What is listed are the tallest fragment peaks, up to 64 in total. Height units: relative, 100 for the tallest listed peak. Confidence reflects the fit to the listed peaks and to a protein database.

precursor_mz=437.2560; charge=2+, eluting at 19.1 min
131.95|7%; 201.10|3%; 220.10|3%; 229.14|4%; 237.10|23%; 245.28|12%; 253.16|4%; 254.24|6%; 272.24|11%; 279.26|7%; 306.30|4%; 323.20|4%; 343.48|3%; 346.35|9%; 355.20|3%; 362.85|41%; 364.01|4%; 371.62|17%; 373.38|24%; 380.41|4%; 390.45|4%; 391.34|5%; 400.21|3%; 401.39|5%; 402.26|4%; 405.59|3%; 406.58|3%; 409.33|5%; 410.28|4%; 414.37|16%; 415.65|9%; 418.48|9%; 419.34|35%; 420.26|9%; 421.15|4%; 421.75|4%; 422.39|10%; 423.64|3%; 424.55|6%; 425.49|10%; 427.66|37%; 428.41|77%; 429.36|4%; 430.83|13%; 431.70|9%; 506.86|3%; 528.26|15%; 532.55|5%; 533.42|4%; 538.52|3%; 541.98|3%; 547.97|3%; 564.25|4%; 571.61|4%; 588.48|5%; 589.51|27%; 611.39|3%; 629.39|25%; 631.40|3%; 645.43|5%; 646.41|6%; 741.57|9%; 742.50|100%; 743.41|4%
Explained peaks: 742.50 is b6 | 355.20 is b3-H2O | 245.28 is y2 or b2 | 373.38 is y3 or b3 | 629.39 is b5 or y5 | 428.41 is precursor-H2O 2+ | 743.41 is b6 M+1
Candidate peptides:
* EDKQKIL, 65%
Precursor neutral mass: 872.497 Da

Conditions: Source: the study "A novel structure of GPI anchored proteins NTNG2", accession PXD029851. This one is from Homo sapiens. The study examines which ethanolamine-phosphate on the GPI glycan (on the second or third mannose) bridges the GPI-anchored protein NTNG2. HA-tagged NTNG2 expressed in Expi293F cells was released by PI-PLC, purified, and its C-terminal GPI-linked peptide was characterised by LC-MS/MS. A single run is deposited. Sample details: strain: Expi293F; material: purified protein from PI-PLC-released cell supernatant; genotype: transient expression of HA-NTNG2; extract: HA affinity purification, in-gel chymotrypsin digest. Protease: chymotrypsin. The instrument was LTQ Orbitrap Velos. MS2 resolution: low (0.5 m/z tolerance).